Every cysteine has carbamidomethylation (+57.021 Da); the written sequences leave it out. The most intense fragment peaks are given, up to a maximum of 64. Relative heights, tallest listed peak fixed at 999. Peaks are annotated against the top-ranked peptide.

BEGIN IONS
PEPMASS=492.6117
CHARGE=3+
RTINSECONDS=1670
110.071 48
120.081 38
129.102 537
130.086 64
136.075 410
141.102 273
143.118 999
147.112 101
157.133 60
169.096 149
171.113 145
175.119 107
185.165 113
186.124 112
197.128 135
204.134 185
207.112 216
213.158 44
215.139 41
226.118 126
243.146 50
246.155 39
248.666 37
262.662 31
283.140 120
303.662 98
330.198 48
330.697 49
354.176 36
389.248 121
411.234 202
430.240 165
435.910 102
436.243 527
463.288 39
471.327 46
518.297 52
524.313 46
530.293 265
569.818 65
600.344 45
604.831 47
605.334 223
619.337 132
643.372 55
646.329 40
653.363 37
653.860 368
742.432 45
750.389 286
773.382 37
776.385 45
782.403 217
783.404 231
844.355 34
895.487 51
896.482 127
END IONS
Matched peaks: y1-H2O (129.10), y1-NH3 (130.09), imm(Y) (136.08), a2 (143.12), y1 (147.11), b2 (171.11), y2-H2O (186.12), y2 (204.13), int. GKG (243.15), int. PAN (283.14), y4 (389.25), int. PANK (411.23), y12(3+) (435.91), y5 (518.30), y11(2+) (604.83), y6 (619.34), y12(2+) (653.36), y7 (782.40), y8 (895.49)
Best hit: GIPANKIYTEGKGK [99%]
PTMs: none | Chemical formula: C66H110N18O20 | Monoisotopic mass: 1474.8144 Da | Precursor mass error: -0.7 ppm | Matched intensity: 46% | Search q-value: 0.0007 | Residues whose order the peaks leave open: G1-I2, A4-K6, G11-K12

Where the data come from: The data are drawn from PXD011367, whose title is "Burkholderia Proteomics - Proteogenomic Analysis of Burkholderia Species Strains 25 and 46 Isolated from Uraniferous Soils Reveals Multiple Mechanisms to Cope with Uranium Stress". The biological material was derived from Burkholderia sp. H5.7(2011). Sample conditions: strain: SRS-46; genome: SAMN08567954; material: cells; treatment: uranyl nitrate; dose: 1000 µM uranium; time: 1 day; medium: 4 M medium with 0.04% yeast extract. The digest was prepared with trypsin. Note that the instrument was Q Exactive.